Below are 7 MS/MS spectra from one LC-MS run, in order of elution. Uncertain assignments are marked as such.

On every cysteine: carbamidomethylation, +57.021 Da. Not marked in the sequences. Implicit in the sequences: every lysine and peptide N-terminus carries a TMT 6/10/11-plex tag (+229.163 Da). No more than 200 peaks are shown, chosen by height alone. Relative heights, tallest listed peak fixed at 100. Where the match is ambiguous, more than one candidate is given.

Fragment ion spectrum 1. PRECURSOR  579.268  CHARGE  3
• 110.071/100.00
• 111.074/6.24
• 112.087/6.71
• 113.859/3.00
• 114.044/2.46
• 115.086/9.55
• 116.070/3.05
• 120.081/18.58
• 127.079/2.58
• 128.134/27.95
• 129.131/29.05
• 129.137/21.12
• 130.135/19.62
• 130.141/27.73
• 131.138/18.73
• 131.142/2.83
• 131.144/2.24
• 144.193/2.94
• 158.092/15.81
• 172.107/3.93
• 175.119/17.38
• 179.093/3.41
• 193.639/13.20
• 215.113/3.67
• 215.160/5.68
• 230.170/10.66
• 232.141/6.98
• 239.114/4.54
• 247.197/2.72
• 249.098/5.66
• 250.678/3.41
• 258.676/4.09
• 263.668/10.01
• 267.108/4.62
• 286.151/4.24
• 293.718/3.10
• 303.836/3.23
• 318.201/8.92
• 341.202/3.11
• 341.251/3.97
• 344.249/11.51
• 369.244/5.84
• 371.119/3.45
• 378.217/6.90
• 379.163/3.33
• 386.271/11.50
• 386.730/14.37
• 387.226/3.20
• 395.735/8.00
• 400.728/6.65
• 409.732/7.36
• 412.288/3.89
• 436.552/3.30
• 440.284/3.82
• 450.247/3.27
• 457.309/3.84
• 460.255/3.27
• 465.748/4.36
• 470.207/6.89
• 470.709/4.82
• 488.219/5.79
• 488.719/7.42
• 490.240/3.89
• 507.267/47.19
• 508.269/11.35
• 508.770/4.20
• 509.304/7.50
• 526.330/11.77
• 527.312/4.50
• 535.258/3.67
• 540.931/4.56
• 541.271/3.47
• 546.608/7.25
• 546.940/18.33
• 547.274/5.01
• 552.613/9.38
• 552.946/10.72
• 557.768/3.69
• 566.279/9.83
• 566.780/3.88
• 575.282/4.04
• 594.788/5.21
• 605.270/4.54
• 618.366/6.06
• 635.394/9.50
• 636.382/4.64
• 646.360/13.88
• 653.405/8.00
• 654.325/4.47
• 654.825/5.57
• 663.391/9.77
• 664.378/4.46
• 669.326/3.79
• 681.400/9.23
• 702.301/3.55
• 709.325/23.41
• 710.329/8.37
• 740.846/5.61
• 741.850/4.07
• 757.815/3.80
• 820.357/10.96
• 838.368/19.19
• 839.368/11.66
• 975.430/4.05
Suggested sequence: RASHHES[Phospho]N[Deamidated]GFAGR (highly likely, 90%)
PTMs: phosphorylation on S7 and deamidation on N8 | Matched intensity: 61% | Bond coverage: 8 of 12 | Measured neutral mass: 1734.782 Da
Peak annotations: 175.119 y1, 232.141 y2, 450.247 y4, 507.267 y5, 386.271 b1, 193.639 b1^2, 457.309 b2, 681.400 b4, 341.202 b4^2, 409.732 b5^2, 158.092 y1-NH3, 215.113 y2-NH3, 286.151 y3-NH3, 490.240 y5-NH3, 605.270 y6-NH3, 820.357 y8-H3PO4, 440.284 b2-NH3, 526.330 b3-H2O, 527.312 b3-NH3, 263.668 b3-H2O^2, 663.391 b4-H2O, 664.378 b4-NH3, 400.728 b5-H2O^2, 566.279 b8-H3PO4^2, 594.788 b9-H3PO4^2, 653.405 a4, 546.608 precursor-H3PO4^3, 239.114 int HE-CO, 249.098 int HE-H2O, 267.108 int HE, 110.071 imm H, 112.087 imm R-NH3, 120.081 imm F, 230.170 intact tag, 128.134 tag reporter, 129.131 tag reporter, 129.137 tag reporter, 130.135 tag reporter, 130.141 tag reporter, 131.138 tag reporter, 131.142 tag reporter, 131.144 tag reporter, 111.074 imm H iso1, 508.269 y5 iso1, 566.780 b8-H3PO4^2 iso1

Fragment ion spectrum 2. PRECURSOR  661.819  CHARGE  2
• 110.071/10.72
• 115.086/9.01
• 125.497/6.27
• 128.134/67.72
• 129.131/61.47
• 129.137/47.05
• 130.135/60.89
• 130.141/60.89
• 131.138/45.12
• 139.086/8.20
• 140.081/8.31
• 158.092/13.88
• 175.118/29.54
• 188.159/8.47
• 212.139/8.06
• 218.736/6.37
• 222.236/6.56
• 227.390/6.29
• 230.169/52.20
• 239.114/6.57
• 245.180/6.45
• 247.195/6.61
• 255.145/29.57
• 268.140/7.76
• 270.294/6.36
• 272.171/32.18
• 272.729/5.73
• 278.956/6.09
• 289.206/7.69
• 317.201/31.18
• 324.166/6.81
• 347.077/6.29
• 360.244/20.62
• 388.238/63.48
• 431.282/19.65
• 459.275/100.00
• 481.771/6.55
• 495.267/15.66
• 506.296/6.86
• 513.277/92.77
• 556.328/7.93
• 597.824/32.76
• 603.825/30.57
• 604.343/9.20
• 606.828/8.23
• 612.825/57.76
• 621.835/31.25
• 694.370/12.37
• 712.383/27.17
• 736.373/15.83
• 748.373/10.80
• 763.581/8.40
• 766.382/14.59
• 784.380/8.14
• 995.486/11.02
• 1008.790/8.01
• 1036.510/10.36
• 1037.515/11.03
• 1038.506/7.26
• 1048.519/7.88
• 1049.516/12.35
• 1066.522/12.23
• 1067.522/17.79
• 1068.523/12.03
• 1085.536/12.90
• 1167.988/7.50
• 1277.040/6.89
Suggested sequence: SAAPSS[Phospho]PGSPR (highly likely, 85%) or SAAPS[Phospho]SPGSPR (less likely, 5%)
Too few site-determining ions to place the modification firmly.
PTMs: phosphorylation on S6 | Matched intensity: 68% | Bond coverage: 7 of 10 | Measured neutral mass: 1321.623 Da
Peak annotations (top candidate): 175.118 y1, 272.171 y2, 513.277 y5, 317.201 b1, 388.238 b2, 459.275 b3, 556.328 b4, 158.092 y1-NH3, 255.145 y2-NH3, 495.267 y5-H2O, 766.382 y8-H3PO4, 712.383 b6-H3PO4, 289.206 a1, 360.244 a2, 431.282 a3, 612.825 precursor-H3PO4^2, 230.169 intact tag, 128.134 tag reporter, 129.131 tag reporter, 129.137 tag reporter, 130.135 tag reporter, 130.141 tag reporter, 131.138 tag reporter

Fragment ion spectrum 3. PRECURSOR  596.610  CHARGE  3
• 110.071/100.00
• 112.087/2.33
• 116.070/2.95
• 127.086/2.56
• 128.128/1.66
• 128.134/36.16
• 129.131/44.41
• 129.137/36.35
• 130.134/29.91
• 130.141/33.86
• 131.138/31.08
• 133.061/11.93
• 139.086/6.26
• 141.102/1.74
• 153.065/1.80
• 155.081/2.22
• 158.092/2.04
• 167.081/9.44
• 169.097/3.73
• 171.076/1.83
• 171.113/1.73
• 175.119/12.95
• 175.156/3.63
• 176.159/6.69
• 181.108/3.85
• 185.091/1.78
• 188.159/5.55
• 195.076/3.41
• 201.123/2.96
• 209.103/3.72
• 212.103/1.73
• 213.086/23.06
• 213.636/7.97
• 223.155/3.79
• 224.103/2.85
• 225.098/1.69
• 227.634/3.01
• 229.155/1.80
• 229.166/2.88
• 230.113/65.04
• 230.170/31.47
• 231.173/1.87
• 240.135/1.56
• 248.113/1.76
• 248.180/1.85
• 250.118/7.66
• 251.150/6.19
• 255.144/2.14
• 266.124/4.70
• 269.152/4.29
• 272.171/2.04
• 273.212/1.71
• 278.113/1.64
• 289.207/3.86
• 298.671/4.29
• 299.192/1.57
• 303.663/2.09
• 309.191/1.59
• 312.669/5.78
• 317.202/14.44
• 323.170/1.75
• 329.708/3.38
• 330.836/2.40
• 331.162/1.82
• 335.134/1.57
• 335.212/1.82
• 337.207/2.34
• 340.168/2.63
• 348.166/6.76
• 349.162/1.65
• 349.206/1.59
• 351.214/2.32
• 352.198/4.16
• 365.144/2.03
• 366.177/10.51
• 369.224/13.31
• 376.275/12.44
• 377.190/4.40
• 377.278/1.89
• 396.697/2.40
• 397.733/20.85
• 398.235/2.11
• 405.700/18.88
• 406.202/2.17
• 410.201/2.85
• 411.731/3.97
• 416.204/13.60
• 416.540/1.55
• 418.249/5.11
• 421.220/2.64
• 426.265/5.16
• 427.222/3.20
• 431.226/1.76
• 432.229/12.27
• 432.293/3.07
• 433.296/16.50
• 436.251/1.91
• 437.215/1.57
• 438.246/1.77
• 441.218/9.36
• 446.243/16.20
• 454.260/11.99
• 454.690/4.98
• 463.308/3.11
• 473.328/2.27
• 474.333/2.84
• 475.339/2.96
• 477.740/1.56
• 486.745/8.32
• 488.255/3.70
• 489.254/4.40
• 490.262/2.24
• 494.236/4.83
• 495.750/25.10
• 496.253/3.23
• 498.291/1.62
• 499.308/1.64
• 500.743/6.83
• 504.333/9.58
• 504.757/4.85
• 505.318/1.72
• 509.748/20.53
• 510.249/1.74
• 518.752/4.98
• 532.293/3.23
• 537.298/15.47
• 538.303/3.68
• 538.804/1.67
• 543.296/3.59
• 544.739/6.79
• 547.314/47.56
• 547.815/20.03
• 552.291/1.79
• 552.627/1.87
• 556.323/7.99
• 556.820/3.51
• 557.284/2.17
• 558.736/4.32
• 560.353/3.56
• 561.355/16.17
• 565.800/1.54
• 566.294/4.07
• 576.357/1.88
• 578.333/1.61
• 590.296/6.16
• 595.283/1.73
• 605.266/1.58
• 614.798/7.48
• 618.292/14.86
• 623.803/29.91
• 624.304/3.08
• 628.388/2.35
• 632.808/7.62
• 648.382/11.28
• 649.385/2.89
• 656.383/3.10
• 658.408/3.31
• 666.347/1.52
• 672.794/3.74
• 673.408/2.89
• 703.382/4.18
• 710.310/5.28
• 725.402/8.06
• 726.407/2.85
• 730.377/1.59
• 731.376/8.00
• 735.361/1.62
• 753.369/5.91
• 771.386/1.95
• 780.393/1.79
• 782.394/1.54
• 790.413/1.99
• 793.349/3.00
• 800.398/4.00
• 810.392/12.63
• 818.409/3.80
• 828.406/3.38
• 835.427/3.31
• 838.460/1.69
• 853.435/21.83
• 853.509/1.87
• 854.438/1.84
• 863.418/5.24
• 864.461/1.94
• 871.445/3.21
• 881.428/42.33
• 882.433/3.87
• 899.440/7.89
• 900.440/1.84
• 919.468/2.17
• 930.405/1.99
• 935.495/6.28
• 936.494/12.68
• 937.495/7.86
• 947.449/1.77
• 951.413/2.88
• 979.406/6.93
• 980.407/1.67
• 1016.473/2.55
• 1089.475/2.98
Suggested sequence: SHT[Phospho]SEGAHLDITPN (highly likely, 95%)
PTMs: phosphorylation on T3 | Matched intensity: 51% | Bond coverage: 9 of 13 | Measured neutral mass: 1786.808 Da
Peak annotations: 133.061 y1, 230.113 y2, 331.162 y3, 317.202 b1, 454.260 b2, 227.634 b2^2, 454.690 b6^2, 979.406 b7, 558.736 b8^2, 672.794 b10^2, 212.103 y2-H2O, 213.086 y2-NH3, 427.222 y4-NH3, 396.697 y7-NH3^2, 863.418 y8-NH3, 919.468 y9-H2O, 436.251 b2-H2O, 537.298 b3-H3PO4, 269.152 b3-H3PO4^2, 312.669 b4-H3PO4^2, 753.369 b5-H3PO4, 377.190 b5-H3PO4^2, 810.392 b6-H3PO4, 405.700 b6-H3PO4^2, 881.428 b7-H3PO4, 441.218 b7-H3PO4^2, 509.748 b8-H3PO4^2, 566.294 b9-H3PO4^2, 623.803 b10-H3PO4^2, 289.207 a1, 426.265 a2, 951.413 a7, 181.108 int AH-CO, 209.103 int AH, 223.155 int HL-CO, 251.150 int HL, 266.124 int GAH, 366.177 int HLD, 437.215 int AHLD, 110.071 imm H, 230.170 intact tag, 128.128 tag reporter, 128.134 tag reporter, 129.131 tag reporter, 129.137 tag reporter, 130.134 tag reporter, 130.141 tag reporter, 131.138 tag reporter, 231.173 intact tag iso1, 406.202 b6-H3PO4^2 iso1, 510.249 b8-H3PO4^2 iso1, 538.303 b3-H3PO4 iso1, 624.304 b10-H3PO4^2 iso1, 882.433 b7-H3PO4 iso1, 980.407 b7 iso1

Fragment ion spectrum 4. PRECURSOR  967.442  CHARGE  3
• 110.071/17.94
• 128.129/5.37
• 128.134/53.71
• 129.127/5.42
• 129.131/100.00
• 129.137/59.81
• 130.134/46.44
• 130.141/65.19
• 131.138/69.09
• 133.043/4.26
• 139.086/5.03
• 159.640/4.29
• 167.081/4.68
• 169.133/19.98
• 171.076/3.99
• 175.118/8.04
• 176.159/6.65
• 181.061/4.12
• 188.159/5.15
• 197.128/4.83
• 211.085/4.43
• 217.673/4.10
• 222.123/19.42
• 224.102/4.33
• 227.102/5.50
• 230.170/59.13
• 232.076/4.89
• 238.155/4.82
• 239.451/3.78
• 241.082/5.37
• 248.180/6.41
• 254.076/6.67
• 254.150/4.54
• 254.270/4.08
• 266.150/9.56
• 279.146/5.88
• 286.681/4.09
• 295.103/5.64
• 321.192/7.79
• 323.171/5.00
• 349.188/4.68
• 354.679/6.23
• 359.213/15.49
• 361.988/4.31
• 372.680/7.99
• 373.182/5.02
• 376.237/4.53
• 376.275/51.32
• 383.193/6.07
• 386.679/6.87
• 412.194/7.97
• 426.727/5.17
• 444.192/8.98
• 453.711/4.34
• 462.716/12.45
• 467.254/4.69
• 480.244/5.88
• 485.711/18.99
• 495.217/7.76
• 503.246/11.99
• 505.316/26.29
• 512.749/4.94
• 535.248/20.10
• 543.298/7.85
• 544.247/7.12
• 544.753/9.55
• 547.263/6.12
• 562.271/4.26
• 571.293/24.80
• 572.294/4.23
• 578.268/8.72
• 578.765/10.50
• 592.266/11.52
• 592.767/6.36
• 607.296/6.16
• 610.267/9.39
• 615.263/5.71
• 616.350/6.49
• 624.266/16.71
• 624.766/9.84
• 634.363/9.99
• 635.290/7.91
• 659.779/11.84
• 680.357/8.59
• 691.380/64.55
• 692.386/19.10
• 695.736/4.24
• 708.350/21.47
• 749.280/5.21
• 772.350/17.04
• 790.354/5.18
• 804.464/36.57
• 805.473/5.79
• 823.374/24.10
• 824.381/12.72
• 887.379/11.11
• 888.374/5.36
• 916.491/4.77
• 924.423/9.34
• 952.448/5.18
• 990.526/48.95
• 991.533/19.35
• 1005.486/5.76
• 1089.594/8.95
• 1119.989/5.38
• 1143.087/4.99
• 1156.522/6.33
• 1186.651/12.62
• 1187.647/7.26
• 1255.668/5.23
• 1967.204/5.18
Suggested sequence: EM[Oxidation]EHN[Deamidated]T[Phospho]VCAAGTSPVGEIGEEK (highly likely, 90%)
PTMs: oxidation on M2, deamidation on N5 and phosphorylation on T6 | Matched intensity: 71% | Bond coverage: 13 of 21 | Measured neutral mass: 2899.304 Da
Peak annotations: 376.275 y1, 505.316 y2, 634.363 y3, 691.380 y4, 804.464 y5, 467.254 y6^2, 990.526 y7, 1089.594 y8, 1186.651 y9, 359.213 b1, 635.290 b3, 772.350 b4, 386.679 b4^2, 887.379 b5, 444.192 b5^2, 616.350 y3-H2O, 916.491 y6-NH3, 1255.668 y10-H2O, 571.293 b3-CH4SO, 708.350 b4-CH4SO, 823.374 b5-CH4SO, 485.711 b6-H3PO4^2, 535.248 b7-H3PO4^2, 615.263 b8-H3PO4^2, 607.296 a3, 169.133 int PV-CO, 197.128 int PV, 232.076 int CA, 254.150 int PVG, 383.193 int PVGE, 110.071 imm H, 133.043 imm C(cam), 230.170 intact tag, 128.129 tag reporter, 128.134 tag reporter, 129.127 tag reporter, 129.131 tag reporter, 129.137 tag reporter, 130.134 tag reporter, 130.141 tag reporter, 131.138 tag reporter, 572.294 b3-CH4SO iso1, 692.386 y4 iso1, 805.473 y5 iso1, 824.381 b5-CH4SO iso1, 991.533 y7 iso1, 1187.647 y9 iso1

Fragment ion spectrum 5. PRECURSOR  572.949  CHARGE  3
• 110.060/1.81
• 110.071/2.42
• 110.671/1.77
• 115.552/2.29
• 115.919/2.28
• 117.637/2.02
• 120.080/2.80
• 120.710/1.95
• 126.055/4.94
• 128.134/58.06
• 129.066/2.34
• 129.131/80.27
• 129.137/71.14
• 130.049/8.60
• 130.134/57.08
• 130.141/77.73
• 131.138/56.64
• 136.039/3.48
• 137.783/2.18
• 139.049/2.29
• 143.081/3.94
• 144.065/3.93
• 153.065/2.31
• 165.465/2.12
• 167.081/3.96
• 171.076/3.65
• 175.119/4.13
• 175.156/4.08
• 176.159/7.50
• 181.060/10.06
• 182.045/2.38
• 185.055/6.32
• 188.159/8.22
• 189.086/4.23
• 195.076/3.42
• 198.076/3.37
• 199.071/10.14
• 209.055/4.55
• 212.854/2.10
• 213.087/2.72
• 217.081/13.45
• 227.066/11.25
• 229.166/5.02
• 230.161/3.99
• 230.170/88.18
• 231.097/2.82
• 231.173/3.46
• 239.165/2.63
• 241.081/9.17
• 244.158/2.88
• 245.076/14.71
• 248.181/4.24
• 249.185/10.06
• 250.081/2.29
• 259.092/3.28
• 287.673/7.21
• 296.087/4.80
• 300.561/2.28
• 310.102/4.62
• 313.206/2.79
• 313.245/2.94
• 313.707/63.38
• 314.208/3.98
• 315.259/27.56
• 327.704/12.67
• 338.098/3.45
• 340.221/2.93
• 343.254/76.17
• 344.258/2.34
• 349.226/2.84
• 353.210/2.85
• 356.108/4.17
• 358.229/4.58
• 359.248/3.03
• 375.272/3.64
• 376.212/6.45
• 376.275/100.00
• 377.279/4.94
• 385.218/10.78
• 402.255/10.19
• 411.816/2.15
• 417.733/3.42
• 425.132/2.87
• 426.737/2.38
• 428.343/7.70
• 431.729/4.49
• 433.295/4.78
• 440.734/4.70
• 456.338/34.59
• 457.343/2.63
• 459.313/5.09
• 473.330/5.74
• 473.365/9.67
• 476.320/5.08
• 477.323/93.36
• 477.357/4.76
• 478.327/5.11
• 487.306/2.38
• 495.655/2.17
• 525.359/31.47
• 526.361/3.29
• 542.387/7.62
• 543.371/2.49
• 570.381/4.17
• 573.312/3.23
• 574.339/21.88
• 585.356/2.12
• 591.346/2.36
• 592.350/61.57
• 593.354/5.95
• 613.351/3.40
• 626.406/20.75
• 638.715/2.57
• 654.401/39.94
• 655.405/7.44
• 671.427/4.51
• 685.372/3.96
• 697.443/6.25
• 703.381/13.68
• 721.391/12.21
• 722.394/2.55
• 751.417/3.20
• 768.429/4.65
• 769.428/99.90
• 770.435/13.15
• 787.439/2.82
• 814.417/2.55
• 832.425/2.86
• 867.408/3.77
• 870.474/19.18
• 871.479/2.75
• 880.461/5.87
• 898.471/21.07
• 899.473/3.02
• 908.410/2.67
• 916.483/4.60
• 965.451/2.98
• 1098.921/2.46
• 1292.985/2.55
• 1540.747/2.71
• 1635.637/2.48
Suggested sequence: LLS[Phospho]EDEEDTK (almost certain, 99%)
PTMs: phosphorylation on S3 | Matched intensity: 73% | Bond coverage: 7 of 9 | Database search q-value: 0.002 | Measured neutral mass: 1715.825 Da
Peak annotations: 376.275 y1, 477.323 y2, 239.165 y2^2, 592.350 y3, 721.391 y4, 343.254 b1, 456.338 b2, 867.408 b5, 359.248 y1-NH3, 459.313 y2-H2O, 230.161 y2-H2O^2, 574.339 y3-H2O, 287.673 y3-H2O^2, 703.381 y4-H2O, 832.425 y5-H2O, 525.359 b3-H3PO4, 654.401 b4-H3PO4, 769.428 b5-H3PO4, 898.471 b6-H3PO4, 315.259 a1, 428.343 a2, 189.086 int DT-CO, 199.071 int DT-H2O, 217.081 int DT, 227.066 int ED-H2O, 231.097 int EE-CO, 241.081 int EE-H2O, 245.076 int ED, 259.092 int EE, 230.170 intact tag, 128.134 tag reporter, 129.131 tag reporter, 129.137 tag reporter, 130.134 tag reporter, 130.141 tag reporter, 131.138 tag reporter, 231.173 intact tag iso1, 344.258 b1 iso1, 377.279 y1 iso1, 457.343 b2 iso1, 478.327 y2 iso1, 526.361 b3-H3PO4 iso1, 593.354 y3 iso1, 655.405 b4-H3PO4 iso1, 722.394 y4 iso1, 770.435 b5-H3PO4 iso1, 899.473 b6-H3PO4 iso1

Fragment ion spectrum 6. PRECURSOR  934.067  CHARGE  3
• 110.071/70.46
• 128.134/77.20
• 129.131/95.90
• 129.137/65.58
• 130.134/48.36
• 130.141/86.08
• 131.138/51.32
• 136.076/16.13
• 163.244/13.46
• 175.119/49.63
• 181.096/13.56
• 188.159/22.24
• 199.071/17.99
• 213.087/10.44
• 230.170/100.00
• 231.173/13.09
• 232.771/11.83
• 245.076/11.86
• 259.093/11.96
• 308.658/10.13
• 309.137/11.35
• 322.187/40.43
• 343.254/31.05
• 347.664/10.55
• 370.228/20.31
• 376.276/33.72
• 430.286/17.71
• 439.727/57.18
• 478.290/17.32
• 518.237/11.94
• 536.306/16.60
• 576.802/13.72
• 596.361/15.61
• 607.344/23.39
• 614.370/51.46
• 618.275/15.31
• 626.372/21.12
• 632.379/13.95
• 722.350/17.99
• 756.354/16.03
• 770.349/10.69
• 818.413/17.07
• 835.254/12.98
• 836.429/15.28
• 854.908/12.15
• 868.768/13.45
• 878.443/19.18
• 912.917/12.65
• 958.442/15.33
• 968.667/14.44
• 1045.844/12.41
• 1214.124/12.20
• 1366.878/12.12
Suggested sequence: LSTTPS[Phospho]PTS[Phospho]S[Phospho]LHEDGVEDFRR (less likely, 20%) or LSTTPS[Phospho]PT[Phospho]SS[Phospho]LHEDGVEDFRR (less likely, 15%) or LSTTPS[Phospho]PT[Phospho]S[Phospho]SLHEDGVEDFRR (less likely, 15%) or LSTT[Phospho]PS[Phospho]PTSS[Phospho]LHEDGVEDFRR (less likely, 5%)
Too few site-determining ions to place the modification firmly.
Measured neutral mass: 2799.179 Da
Peak annotations (top candidate): 175.119 y1, 478.290 y3, 722.350 y5, 878.443 y7, 439.727 y7^2, 343.254 b1, 430.286 b2, 632.379 b4, 614.370 b4-H2O, 110.071 imm H, 230.170 intact tag, 128.134 tag reporter, 129.131 tag reporter, 129.137 tag reporter, 130.134 tag reporter, 130.141 tag reporter, 131.138 tag reporter, 231.173 intact tag iso1

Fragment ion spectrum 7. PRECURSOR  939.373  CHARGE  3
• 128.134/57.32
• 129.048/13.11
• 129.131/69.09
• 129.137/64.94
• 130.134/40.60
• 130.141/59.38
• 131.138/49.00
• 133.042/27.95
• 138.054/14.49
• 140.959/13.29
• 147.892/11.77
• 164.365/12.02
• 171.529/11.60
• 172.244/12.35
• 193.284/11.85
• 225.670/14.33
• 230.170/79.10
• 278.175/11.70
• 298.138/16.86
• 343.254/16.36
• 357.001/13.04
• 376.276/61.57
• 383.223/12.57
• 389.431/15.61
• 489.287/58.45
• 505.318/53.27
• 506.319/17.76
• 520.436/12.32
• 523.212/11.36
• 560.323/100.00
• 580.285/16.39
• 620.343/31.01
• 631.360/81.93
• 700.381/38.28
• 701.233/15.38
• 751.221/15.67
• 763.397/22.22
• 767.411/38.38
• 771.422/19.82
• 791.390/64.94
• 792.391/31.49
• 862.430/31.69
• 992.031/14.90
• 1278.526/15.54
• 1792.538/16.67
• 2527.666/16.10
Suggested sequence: TSAAACAVT[Phospho]DLS[Phospho]DDS[Phospho]DFDEK (highly likely, 85%)
PTMs: phosphorylation on T9, phosphorylation on S12 and phosphorylation on S15 | Matched intensity: 73% | Bond coverage: 9 of 19 | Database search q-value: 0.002 | Measured neutral mass: 2815.097 Da
Peak annotations: 376.276 y1, 505.318 y2, 620.343 y3, 767.411 y4, 489.287 b3, 560.323 b4, 631.360 b5, 791.390 b6, 862.430 b7, 763.397 a6, 133.042 imm C(cam), 230.170 intact tag, 128.134 tag reporter, 129.131 tag reporter, 129.137 tag reporter, 130.134 tag reporter, 130.141 tag reporter, 131.138 tag reporter, 506.319 y2 iso1, 792.391 b6 iso1

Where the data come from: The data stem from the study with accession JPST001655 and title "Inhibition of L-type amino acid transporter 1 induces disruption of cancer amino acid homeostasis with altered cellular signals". In terms of species, the sample is from Homo sapiens. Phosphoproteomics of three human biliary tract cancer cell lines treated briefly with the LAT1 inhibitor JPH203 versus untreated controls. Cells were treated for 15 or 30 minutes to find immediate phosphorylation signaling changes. The sample: material: biliary tract cancer cells; strain: KKU-100; time: 30 min; extract: Fe(III)-IMAC phosphopeptide enrichment. The peptides result from digestion with trypsin. Acquired on Q Exactive.